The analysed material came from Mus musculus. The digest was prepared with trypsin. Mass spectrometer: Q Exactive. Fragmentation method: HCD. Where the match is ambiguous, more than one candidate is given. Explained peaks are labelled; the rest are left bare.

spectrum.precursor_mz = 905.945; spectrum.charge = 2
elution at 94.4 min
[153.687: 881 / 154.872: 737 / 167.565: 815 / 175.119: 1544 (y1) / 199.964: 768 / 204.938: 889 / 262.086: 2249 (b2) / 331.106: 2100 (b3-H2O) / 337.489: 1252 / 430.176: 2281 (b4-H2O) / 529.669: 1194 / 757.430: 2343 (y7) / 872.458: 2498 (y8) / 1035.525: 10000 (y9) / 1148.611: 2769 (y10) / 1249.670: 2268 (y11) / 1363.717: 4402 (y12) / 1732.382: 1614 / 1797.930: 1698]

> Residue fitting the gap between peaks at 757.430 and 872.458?
Gap 115.028: aspartate (D), residue mass 115.027.

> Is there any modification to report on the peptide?
The answer is yes: carbamidomethylation on C1.

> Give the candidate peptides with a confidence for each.
1. C(+57.02)TSVNTIYDNAVQGLR (confidence 0.99)

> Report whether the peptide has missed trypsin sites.
No missed sites.

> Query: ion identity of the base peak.
You are looking at y9 at m/z 1035.525, which corresponds to the last 9 residues (YDNAVQGLR), charge 1+.

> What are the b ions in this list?
b2.

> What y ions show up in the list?
y1, y7, y8, y9, y10, y11 and y12.